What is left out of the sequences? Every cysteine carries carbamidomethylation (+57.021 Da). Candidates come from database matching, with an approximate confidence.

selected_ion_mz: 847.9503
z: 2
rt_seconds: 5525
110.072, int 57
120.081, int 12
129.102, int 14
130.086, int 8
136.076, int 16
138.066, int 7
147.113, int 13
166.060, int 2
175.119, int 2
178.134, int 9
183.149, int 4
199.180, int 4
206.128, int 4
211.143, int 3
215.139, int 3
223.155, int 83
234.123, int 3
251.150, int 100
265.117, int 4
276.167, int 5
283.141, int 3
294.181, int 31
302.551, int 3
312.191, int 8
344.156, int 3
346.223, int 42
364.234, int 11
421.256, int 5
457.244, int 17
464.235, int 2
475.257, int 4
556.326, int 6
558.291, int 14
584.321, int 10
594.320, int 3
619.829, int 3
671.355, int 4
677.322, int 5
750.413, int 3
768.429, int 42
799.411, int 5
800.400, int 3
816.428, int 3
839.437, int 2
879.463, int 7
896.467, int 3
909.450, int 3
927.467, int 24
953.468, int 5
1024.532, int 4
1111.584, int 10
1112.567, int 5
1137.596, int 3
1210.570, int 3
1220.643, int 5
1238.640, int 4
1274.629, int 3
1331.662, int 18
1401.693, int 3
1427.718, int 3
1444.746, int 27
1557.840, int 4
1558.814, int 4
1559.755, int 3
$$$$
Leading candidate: HLLGYSQQPLTYFK [99%]
Modified residues: none | Formula: C81H119N19O21 | Monoisotopic mass: 1693.8828 Da | Mass error: +1.9 ppm | Share of listed intensity explained: 88% | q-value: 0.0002 | Stretches of unproven order: P9-L10
Interpreted peaks: y(1) at 147.113; y(2) at 294.181; y(3) at 457.244; y(4) at 558.291; y(6) at 768.429; y(9) at 1111.584; y(10) at 1274.629; y(11) at 1331.662; y(12) at 1444.746; y(13) at 1557.840; b(2) at 251.150; b(3) at 364.234; b(4) at 421.256; b(5) at 584.321; b(6) at 671.355; b(7) at 799.411; b(8) at 927.467; b(8)^2 at 464.235; b(10) at 1137.596; b(11) at 1238.640; b(11)^2 at 619.829; y(1)-H2O at 129.102; y(1)-NH3 at 130.086; y(6)-H2O at 750.413; y(7)-NH3 at 879.463; y(12)-NH3 at 1427.718; b(3)-H2O at 346.223; b(8)-H2O at 909.450; b(11)-H2O at 1220.643; a(2) at 223.155; a(5) at 556.326; prec-NH3^2 at 839.437; int. PL-CO at 183.149; int. PL at 211.143; int. LT at 215.139; int. TY at 265.117; int. PLT at 312.191; int. SQQ at 344.156; int. PLTY at 475.257; imm H at 110.072; imm F at 120.081; imm Y at 136.076

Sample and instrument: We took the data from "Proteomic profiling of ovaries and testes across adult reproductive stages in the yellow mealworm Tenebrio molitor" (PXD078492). Taxonomy: Tenebrio molitor. Experimental condition: material: ovary; time: 1 days post-eclosion. Enzyme used for proteolysis: trypsin. Acquired on Q Exactive HF with HCD.